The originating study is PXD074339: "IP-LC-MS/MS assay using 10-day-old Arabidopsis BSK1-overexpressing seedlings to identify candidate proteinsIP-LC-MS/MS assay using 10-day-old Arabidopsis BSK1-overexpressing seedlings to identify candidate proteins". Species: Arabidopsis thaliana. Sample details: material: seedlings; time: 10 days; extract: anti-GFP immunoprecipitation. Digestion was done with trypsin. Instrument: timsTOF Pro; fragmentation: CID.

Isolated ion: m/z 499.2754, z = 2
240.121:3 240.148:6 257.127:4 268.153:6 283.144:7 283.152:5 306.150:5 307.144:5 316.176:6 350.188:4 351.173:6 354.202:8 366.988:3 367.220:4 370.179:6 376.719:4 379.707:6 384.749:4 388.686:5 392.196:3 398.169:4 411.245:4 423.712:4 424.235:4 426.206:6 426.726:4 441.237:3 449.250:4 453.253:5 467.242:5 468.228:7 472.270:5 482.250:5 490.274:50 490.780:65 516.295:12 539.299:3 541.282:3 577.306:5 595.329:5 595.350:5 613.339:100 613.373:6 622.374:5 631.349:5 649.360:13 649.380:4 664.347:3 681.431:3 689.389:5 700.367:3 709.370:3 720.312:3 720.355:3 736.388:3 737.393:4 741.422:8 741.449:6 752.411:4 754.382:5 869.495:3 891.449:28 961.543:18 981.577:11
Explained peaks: y6 (613.339) | y7 (741.422) | y8 (869.495) | b2 (257.127) | b5 (539.299) | b7 (754.382) | y6-H2O (595.329) | b3-H2O (367.220) | b6-H2O (649.360) | b7-H2O (736.388) | precursor-H2O²⁺ (490.274) | internal PGQ (283.144) | internal PGQS (370.179)
Match: QQKPGQSPK (confidence 95%)
Formula: C42H72N14O14
Precursor error: +1.0 ppm
Cleavages seen: 5 of 8
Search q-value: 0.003
Precursor neutral mass: 996.536 Da
Specificity: one end was not made by the enzyme
Order not fixed by the main ion series: P4-G5, Q6-S7, P8-K9